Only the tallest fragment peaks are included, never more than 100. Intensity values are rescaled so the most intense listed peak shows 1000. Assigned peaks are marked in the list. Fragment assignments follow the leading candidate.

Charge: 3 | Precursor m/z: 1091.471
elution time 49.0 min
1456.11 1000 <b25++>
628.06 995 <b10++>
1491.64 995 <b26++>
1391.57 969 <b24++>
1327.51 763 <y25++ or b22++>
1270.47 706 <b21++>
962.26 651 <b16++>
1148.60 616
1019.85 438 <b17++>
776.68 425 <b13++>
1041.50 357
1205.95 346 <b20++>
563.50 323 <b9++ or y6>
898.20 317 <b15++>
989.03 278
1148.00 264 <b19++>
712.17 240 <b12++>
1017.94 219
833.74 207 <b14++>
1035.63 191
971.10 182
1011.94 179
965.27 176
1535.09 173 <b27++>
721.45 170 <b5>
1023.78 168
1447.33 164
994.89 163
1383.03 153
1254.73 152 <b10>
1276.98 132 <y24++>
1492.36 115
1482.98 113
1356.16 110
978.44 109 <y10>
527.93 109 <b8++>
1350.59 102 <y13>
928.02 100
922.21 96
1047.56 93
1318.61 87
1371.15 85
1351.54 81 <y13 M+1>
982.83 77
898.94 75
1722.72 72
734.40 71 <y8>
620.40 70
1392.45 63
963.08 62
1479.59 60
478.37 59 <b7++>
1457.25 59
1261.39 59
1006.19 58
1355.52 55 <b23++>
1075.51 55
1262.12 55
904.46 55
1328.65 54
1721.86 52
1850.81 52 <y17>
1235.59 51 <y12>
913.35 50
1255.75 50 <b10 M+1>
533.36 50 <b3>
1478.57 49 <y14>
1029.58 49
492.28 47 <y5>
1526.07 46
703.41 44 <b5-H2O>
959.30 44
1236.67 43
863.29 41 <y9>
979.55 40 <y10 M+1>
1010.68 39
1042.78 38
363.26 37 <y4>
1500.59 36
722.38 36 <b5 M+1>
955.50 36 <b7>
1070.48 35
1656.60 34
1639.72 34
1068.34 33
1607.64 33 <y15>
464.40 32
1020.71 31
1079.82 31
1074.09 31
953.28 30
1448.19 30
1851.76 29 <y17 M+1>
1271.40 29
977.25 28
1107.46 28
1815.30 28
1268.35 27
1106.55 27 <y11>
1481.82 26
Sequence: [+229.1629]-TAMSTPHVAEPAENEQDEQDENGAEASAD (confidence 99%)
Mods: a TMT 6/10/11-plex tag on the N-terminus; Theoretical neutral mass: 3271.3898 Da; Explained intensity: 66%; Bond coverage: 20 of 28; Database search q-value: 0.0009; Protein match: Moesin (MSN, P26038); Neutral mass: 3271.391 Da

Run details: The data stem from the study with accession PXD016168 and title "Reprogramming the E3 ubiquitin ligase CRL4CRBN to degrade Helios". The specimen is from Homo sapiens. The sample: run type: fraction series; strain: Jurkat; material: cells; health: T-cell acute lymphoblastic leukemia cell line; time: 4 hours; tmt channels: vehicle (DMSO) x3, ALV1 1 µM, ALV2 1 µM; fraction: 21. Enzymatic digestion was performed using trypsin. The instrument in this experiment was Orbitrap Fusion Lumos; ions were fragmented by CID. Fragment m/z values are accurate only to about 0.5.